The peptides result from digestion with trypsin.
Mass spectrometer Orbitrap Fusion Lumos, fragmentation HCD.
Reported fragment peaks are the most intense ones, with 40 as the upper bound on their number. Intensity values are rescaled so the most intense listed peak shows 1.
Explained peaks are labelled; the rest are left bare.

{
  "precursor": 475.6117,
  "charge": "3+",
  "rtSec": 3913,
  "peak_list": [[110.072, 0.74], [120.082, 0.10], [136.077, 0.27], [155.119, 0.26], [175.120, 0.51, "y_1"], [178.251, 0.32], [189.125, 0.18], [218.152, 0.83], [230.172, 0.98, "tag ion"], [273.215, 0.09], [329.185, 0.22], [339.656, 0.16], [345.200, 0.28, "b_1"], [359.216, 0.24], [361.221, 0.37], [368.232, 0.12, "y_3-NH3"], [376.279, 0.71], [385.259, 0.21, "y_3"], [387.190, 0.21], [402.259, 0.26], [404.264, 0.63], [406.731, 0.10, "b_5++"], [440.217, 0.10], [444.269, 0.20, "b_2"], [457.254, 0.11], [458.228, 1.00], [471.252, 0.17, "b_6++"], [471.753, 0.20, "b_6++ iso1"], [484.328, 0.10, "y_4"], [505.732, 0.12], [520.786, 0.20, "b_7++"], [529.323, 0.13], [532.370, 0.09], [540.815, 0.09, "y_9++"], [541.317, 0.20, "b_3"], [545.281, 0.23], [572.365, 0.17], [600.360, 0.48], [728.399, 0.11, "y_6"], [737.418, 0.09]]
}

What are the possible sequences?
(tmt)-DVPRDEVPLR
P(correct): 99%

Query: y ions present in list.
y1, y3, y4, y6 and y9.

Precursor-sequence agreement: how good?
theoretical_mz=475.6068; error=+10.3 ppm.